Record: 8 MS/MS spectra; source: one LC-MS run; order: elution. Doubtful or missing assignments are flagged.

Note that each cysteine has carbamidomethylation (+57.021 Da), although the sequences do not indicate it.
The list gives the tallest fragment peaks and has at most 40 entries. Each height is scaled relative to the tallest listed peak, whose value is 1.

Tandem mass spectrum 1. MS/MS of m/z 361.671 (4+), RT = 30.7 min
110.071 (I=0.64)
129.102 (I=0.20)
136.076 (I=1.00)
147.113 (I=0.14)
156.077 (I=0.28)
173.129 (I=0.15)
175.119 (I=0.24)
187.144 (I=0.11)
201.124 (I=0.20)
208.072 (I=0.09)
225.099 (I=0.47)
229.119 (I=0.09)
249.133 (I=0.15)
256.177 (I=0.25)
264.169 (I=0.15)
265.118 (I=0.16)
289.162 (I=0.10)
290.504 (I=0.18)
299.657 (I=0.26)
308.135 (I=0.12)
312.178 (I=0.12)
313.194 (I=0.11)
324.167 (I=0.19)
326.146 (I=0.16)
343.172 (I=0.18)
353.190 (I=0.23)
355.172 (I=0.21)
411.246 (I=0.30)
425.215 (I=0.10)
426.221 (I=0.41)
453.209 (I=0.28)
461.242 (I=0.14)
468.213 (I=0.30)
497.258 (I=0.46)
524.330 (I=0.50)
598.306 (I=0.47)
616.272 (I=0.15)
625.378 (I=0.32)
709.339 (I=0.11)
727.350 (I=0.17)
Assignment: no peptide assigned

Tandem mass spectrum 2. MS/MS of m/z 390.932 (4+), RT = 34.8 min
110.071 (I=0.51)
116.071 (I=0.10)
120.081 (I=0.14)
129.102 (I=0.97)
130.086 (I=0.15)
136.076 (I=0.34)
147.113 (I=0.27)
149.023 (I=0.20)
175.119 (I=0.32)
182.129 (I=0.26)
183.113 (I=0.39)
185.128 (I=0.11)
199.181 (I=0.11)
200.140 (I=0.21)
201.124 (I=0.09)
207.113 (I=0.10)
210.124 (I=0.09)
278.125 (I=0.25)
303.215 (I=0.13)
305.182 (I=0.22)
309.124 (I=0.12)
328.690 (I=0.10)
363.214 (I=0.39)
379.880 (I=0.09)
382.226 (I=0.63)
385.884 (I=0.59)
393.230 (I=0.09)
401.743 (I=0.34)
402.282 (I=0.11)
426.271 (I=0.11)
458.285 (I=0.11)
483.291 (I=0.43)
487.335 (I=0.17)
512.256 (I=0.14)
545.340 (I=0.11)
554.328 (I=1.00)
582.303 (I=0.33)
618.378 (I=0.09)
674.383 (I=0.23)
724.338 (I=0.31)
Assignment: LLDDENHPDHEAR
Confidence: toss-up, 60%
Other possibilities: -
Labelled peaks:
110.071 (I=0.51) <immonium H>
116.071 (I=0.10) <?>
120.081 (I=0.14) <?>
129.102 (I=0.97) <?>
130.086 (I=0.15) <?>
136.076 (I=0.34) <?>
147.113 (I=0.27) <?>
149.023 (I=0.20) <?>
175.119 (I=0.32) <y1>
182.129 (I=0.26) <?>
183.113 (I=0.39) <?>
185.128 (I=0.11) <?>
199.181 (I=0.11) <a2>
200.140 (I=0.21) <?>
201.124 (I=0.09) <?>
207.113 (I=0.10) <?>
210.124 (I=0.09) <?>
278.125 (I=0.25) <?>
303.215 (I=0.13) <?>
305.182 (I=0.22) <?>
309.124 (I=0.12) <?>
328.690 (I=0.10) <?>
363.214 (I=0.39) <?>
379.880 (I=0.09) <?>
382.226 (I=0.63) <?>
385.884 (I=0.59) <?>
393.230 (I=0.09) <?>
401.743 (I=0.34) <?>
402.282 (I=0.11) <?>
426.271 (I=0.11) <?>
458.285 (I=0.11) <?>
483.291 (I=0.43) <?>
487.335 (I=0.17) <?>
512.256 (I=0.14) <y4>
545.340 (I=0.11) <?>
554.328 (I=1.00) <?>
582.303 (I=0.33) <?>
618.378 (I=0.09) <?>
674.383 (I=0.23) <?>
724.338 (I=0.31) <y6>

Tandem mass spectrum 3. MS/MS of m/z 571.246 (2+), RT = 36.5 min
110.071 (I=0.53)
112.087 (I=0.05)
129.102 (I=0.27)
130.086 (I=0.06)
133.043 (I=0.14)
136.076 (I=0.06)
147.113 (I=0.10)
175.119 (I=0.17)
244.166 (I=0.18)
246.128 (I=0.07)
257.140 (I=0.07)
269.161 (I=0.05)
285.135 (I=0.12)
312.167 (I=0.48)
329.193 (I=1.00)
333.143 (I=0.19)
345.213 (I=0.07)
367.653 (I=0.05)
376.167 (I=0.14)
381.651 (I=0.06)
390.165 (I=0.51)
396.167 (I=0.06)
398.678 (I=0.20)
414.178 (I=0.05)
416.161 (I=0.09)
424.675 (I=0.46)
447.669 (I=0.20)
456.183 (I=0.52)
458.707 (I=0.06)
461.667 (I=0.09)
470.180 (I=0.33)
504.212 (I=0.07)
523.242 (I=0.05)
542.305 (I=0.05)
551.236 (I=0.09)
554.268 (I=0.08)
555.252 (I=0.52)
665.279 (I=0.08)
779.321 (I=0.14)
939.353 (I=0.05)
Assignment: HFEHNNCLA
Confidence: near certain, 98%
Other possibilities: -
Labelled peaks:
110.071 (I=0.53) <immonium H>
112.087 (I=0.05) <?>
129.102 (I=0.27) <?>
130.086 (I=0.06) <?>
133.043 (I=0.14) <immonium C(cam)>
136.076 (I=0.06) <?>
147.113 (I=0.10) <?>
175.119 (I=0.17) <?>
244.166 (I=0.18) <?>
246.128 (I=0.07) <?>
257.140 (I=0.07) <a2>
269.161 (I=0.05) <?>
285.135 (I=0.12) <b2>
312.167 (I=0.48) <?>
329.193 (I=1.00) <?>
333.143 (I=0.19) <b5++>
345.213 (I=0.07) <?>
367.653 (I=0.05) <?>
376.167 (I=0.14) <?>
381.651 (I=0.06) <b6-NH3++>
390.165 (I=0.51) <b6++>
396.167 (I=0.06) <b3-H2O>
398.678 (I=0.20) <?>
414.178 (I=0.05) <b3>
416.161 (I=0.09) <?>
424.675 (I=0.46) <?>
447.669 (I=0.20) <?>
456.183 (I=0.52) <?>
458.707 (I=0.06) <?>
461.667 (I=0.09) <b7-NH3++>
470.180 (I=0.33) <b7++>
504.212 (I=0.07) <?>
523.242 (I=0.05) <a4>
542.305 (I=0.05) <?>
551.236 (I=0.09) <b4>
554.268 (I=0.08) <?>
555.252 (I=0.52) <?>
665.279 (I=0.08) <b5>
779.321 (I=0.14) <b6>
939.353 (I=0.05) <b7>

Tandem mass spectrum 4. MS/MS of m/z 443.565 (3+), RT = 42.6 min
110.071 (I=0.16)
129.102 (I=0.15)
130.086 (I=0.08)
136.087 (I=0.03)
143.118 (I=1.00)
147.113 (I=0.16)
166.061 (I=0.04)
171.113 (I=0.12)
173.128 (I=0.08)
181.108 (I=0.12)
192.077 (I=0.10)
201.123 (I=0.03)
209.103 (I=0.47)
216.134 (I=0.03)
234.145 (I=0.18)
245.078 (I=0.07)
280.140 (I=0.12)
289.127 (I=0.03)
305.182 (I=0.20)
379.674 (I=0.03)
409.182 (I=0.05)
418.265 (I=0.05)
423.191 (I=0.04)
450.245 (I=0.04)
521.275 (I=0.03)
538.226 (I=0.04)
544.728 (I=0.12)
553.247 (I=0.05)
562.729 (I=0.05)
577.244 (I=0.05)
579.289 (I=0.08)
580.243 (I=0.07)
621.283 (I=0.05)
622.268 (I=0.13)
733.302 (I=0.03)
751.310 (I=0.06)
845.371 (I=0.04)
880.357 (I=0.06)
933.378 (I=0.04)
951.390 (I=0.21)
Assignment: GISIISHGSSNEK
Confidence: very likely, 90%
Other possibilities: -
Labelled peaks:
110.071 (I=0.16) <immonium H>
129.102 (I=0.15) <y1-H2O>
130.086 (I=0.08) <y1-NH3>
136.087 (I=0.03) <?>
143.118 (I=1.00) <a2>
147.113 (I=0.16) <y1>
166.061 (I=0.04) <?>
171.113 (I=0.12) <b2>
173.128 (I=0.08) <?>
181.108 (I=0.12) <?>
192.077 (I=0.10) <?>
201.123 (I=0.03) <?>
209.103 (I=0.47) <?>
216.134 (I=0.03) <?>
234.145 (I=0.18) <?>
245.078 (I=0.07) <?>
280.140 (I=0.12) <?>
289.127 (I=0.03) <?>
305.182 (I=0.20) <?>
379.674 (I=0.03) <y7++>
409.182 (I=0.05) <?>
418.265 (I=0.05) <?>
423.191 (I=0.04) <y8++>
450.245 (I=0.04) <?>
521.275 (I=0.03) <?>
538.226 (I=0.04) <?>
544.728 (I=0.12) <?>
553.247 (I=0.05) <?>
562.729 (I=0.05) <?>
577.244 (I=0.05) <?>
579.289 (I=0.08) <?>
580.243 (I=0.07) <?>
621.283 (I=0.05) <y6>
622.268 (I=0.13) <?>
733.302 (I=0.03) <?>
751.310 (I=0.06) <?>
845.371 (I=0.04) <y8>
880.357 (I=0.06) <?>
933.378 (I=0.04) <?>
951.390 (I=0.21) <?>

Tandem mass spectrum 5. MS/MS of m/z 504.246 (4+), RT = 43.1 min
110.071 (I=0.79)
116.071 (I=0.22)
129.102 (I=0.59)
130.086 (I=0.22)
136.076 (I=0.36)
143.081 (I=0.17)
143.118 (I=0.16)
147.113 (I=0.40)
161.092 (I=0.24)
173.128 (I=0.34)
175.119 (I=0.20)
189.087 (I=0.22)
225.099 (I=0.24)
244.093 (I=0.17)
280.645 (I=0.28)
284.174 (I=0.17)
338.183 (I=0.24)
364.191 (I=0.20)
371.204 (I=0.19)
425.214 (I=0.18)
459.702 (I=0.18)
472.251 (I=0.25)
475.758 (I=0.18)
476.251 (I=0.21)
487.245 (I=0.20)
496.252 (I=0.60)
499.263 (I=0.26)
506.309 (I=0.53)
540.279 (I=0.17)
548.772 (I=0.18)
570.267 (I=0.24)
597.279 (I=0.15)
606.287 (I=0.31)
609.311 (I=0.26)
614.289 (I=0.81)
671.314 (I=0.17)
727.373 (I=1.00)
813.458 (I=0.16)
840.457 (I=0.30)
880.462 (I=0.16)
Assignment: TVHSYTNDQQILDQSHK
Confidence: near certain, 99%
Other possibilities: -
Labelled peaks:
110.071 (I=0.79) <immonium H>
116.071 (I=0.22) <?>
129.102 (I=0.59) <y1-H2O>
130.086 (I=0.22) <y1-NH3>
136.076 (I=0.36) <immonium Y>
143.081 (I=0.17) <?>
143.118 (I=0.16) <?>
147.113 (I=0.40) <y1>
161.092 (I=0.24) <?>
173.128 (I=0.34) <a2>
175.119 (I=0.20) <?>
189.087 (I=0.22) <?>
225.099 (I=0.24) <int HS>
244.093 (I=0.17) <int DQ>
280.645 (I=0.28) <?>
284.174 (I=0.17) <y2>
338.183 (I=0.24) <b3>
364.191 (I=0.20) <y6++>
371.204 (I=0.19) <y3>
425.214 (I=0.18) <b4>
459.702 (I=0.18) <b8++>
472.251 (I=0.25) <?>
475.758 (I=0.18) <y8-H2O++>
476.251 (I=0.21) <y8-NH3++>
487.245 (I=0.20) <?>
496.252 (I=0.60) <?>
499.263 (I=0.26) <y4>
506.309 (I=0.53) <?>
540.279 (I=0.17) <y9-NH3++>
548.772 (I=0.18) <?>
570.267 (I=0.24) <b5-H2O>
597.279 (I=0.15) <?>
606.287 (I=0.31) <?>
609.311 (I=0.26) <?>
614.289 (I=0.81) <y5>
671.314 (I=0.17) <b6-H2O>
727.373 (I=1.00) <y6>
813.458 (I=0.16) <?>
840.457 (I=0.30) <y7>
880.462 (I=0.16) <?>

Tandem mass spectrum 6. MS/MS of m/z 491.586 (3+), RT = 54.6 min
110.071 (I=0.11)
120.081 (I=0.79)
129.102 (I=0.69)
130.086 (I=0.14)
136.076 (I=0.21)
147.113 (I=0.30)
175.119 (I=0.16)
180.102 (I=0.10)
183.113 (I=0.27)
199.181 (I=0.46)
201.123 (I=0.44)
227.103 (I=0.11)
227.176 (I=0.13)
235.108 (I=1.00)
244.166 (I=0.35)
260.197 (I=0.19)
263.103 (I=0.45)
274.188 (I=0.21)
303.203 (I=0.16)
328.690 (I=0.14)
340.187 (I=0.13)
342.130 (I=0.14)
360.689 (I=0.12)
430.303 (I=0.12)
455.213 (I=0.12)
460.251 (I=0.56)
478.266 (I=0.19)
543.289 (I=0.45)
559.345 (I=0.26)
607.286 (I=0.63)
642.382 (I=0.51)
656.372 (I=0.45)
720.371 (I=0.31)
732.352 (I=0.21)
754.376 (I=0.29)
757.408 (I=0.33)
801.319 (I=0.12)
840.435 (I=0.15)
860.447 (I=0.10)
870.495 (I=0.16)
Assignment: KHSDMDSLEAVLK
Confidence: very likely, 90%
Other possibilities: -
Labelled peaks:
110.071 (I=0.11) <immonium H>
120.081 (I=0.79) <?>
129.102 (I=0.69) <y1-H2O>
130.086 (I=0.14) <y1-NH3>
136.076 (I=0.21) <?>
147.113 (I=0.30) <y1>
175.119 (I=0.16) <?>
180.102 (I=0.10) <?>
183.113 (I=0.27) <?>
199.181 (I=0.46) <?>
201.123 (I=0.44) <?>
227.103 (I=0.11) <?>
227.176 (I=0.13) <?>
235.108 (I=1.00) <?>
244.166 (I=0.35) <?>
260.197 (I=0.19) <y2>
263.103 (I=0.45) <?>
274.188 (I=0.21) <?>
303.203 (I=0.16) <?>
328.690 (I=0.14) <?>
340.187 (I=0.13) <?>
342.130 (I=0.14) <?>
360.689 (I=0.12) <?>
430.303 (I=0.12) <y4>
455.213 (I=0.12) <?>
460.251 (I=0.56) <?>
478.266 (I=0.19) <?>
543.289 (I=0.45) <?>
559.345 (I=0.26) <y5>
607.286 (I=0.63) <b11++>
642.382 (I=0.51) <?>
656.372 (I=0.45) <?>
720.371 (I=0.31) <?>
732.352 (I=0.21) <?>
754.376 (I=0.29) <?>
757.408 (I=0.33) <?>
801.319 (I=0.12) <b7>
840.435 (I=0.15) <?>
860.447 (I=0.10) <?>
870.495 (I=0.16) <?>

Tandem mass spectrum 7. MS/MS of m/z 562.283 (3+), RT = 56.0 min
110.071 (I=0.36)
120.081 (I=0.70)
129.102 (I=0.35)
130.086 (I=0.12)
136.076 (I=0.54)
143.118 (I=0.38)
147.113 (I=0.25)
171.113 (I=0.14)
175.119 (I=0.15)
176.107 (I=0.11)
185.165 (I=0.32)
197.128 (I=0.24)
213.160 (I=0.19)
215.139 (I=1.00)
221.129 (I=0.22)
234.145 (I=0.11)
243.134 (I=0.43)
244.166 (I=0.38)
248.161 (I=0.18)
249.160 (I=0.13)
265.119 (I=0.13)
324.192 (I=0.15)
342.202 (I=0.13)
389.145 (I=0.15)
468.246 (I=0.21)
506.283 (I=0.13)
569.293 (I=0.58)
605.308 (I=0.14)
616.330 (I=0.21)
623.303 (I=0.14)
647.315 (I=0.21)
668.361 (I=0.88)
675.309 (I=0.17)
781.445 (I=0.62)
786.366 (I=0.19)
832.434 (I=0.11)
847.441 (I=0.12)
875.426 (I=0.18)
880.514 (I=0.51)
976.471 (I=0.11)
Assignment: EAACELSTEHGVIRL
Confidence: toss-up, 60%
Other possibilities: -
Labelled peaks:
110.071 (I=0.36) <immonium H>
120.081 (I=0.70) <?>
129.102 (I=0.35) <?>
130.086 (I=0.12) <?>
136.076 (I=0.54) <?>
143.118 (I=0.38) <?>
147.113 (I=0.25) <?>
171.113 (I=0.14) <?>
175.119 (I=0.15) <?>
176.107 (I=0.11) <?>
185.165 (I=0.32) <?>
197.128 (I=0.24) <?>
213.160 (I=0.19) <?>
215.139 (I=1.00) <?>
221.129 (I=0.22) <?>
234.145 (I=0.11) <?>
243.134 (I=0.43) <?>
244.166 (I=0.38) <?>
248.161 (I=0.18) <?>
249.160 (I=0.13) <?>
265.119 (I=0.13) <?>
324.192 (I=0.15) <?>
342.202 (I=0.13) <?>
389.145 (I=0.15) <?>
468.246 (I=0.21) <?>
506.283 (I=0.13) <y9++>
569.293 (I=0.58) <?>
605.308 (I=0.14) <?>
616.330 (I=0.21) <?>
623.303 (I=0.14) <?>
647.315 (I=0.21) <?>
668.361 (I=0.88) <?>
675.309 (I=0.17) <?>
781.445 (I=0.62) <?>
786.366 (I=0.19) <?>
832.434 (I=0.11) <?>
847.441 (I=0.12) <?>
875.426 (I=0.18) <?>
880.514 (I=0.51) <?>
976.471 (I=0.11) <?>

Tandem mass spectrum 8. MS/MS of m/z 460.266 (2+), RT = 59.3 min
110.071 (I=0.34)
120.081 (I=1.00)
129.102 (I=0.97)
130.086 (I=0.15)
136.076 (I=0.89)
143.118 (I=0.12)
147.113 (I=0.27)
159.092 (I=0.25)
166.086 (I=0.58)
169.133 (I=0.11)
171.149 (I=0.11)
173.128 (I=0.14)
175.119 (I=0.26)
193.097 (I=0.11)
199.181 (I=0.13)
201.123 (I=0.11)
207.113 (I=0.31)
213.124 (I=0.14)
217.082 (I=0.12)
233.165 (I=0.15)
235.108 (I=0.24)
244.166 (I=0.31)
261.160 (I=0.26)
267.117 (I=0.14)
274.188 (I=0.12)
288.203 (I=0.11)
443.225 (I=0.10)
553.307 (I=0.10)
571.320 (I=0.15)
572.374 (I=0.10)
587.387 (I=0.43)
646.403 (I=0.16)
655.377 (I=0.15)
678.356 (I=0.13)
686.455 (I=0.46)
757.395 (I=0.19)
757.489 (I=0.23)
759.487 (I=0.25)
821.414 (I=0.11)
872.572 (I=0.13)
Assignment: KLLENGVF
Confidence: likely, 65%
Other possibilities: -
Labelled peaks:
110.071 (I=0.34) <?>
120.081 (I=1.00) <immonium F>
129.102 (I=0.97) <?>
130.086 (I=0.15) <?>
136.076 (I=0.89) <?>
143.118 (I=0.12) <?>
147.113 (I=0.27) <?>
159.092 (I=0.25) <?>
166.086 (I=0.58) <y1>
169.133 (I=0.11) <?>
171.149 (I=0.11) <?>
173.128 (I=0.14) <?>
175.119 (I=0.26) <?>
193.097 (I=0.11) <?>
199.181 (I=0.13) <?>
201.123 (I=0.11) <?>
207.113 (I=0.31) <?>
213.124 (I=0.14) <?>
217.082 (I=0.12) <?>
233.165 (I=0.15) <?>
235.108 (I=0.24) <?>
244.166 (I=0.31) <?>
261.160 (I=0.26) <?>
267.117 (I=0.14) <?>
274.188 (I=0.12) <?>
288.203 (I=0.11) <?>
443.225 (I=0.10) <?>
553.307 (I=0.10) <?>
571.320 (I=0.15) <?>
572.374 (I=0.10) <?>
587.387 (I=0.43) <?>
646.403 (I=0.16) <?>
655.377 (I=0.15) <b6>
678.356 (I=0.13) <y6>
686.455 (I=0.46) <?>
757.395 (I=0.19) <?>
757.489 (I=0.23) <?>
759.487 (I=0.25) <?>
821.414 (I=0.11) <?>
872.572 (I=0.13) <?>

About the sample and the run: The protein sample was treated with trypsin for digestion. Measured on Orbitrap Exploris 480 (HCD).